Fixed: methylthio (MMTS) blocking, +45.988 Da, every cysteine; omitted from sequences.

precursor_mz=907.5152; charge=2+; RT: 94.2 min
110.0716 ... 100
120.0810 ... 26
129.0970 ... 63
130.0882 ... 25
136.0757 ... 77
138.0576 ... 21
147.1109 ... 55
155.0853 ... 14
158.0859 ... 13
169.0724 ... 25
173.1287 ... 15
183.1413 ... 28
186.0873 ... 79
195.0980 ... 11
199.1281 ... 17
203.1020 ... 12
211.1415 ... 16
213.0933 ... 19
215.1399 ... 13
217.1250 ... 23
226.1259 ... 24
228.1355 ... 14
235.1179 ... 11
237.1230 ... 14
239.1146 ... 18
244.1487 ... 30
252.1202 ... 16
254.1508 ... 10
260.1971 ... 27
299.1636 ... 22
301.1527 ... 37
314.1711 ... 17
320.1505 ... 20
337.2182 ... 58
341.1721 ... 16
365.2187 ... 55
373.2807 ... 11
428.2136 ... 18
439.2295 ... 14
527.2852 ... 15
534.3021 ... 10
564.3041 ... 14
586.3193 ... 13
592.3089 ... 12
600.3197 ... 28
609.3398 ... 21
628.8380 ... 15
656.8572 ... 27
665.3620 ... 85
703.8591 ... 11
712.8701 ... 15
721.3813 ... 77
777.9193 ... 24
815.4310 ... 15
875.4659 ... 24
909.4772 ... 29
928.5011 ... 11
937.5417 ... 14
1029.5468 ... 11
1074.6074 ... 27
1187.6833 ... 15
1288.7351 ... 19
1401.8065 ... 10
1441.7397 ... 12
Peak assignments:
| m/z | ion |
|---|---|
| 147.1109 | y1 |
| 260.1971 | y2 |
| 373.2807 | y3 |
| 937.5417 | y8 |
| 1074.6074 | y9 |
| 1187.6833 | y10 |
| 1288.7351 | y11 |
| 1401.8065 | y12 |
| 186.0873 | b2 |
| 600.3197 | b11^2 |
| 656.8572 | b12^2 |
| 1441.7397 | b13 |
| 721.3813 | b13^2 |
| 777.9193 | b14^2 |
| 130.0882 | y1-NH3 |
| 609.3398 | b6-H2O |
| 712.8701 | b13-NH3^2 |
| 314.1711 | internal ALE |
| 110.0716 | imm H |
Top hit: GQLNLTLHNHALEILK (prob. 99%)
Mods: none; Molecular formula: C81H136N24O23; Calculated mass: 1813.0210 Da; Mass error: -2.8 ppm; Intensity explained: 37%; Backbone bonds with an ion: 11 of 15; Measured neutral mass: 1813.016 Da

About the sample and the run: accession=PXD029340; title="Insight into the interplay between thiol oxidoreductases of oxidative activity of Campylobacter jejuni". Sample origin: Campylobacter jejuni subsp. jejuni 81116. Experimental condition: strain: 81116; genome: CP000814; material: cells; extract: periplasmic proteins (osmotic shock, TCA precipitation); medium: BHI with 5% fetal bovine serum; time: 16-18 h; setting: microaerobic, 37 °C. The proteins had been digested by trypsin. Spectra were acquired on Q Exactive.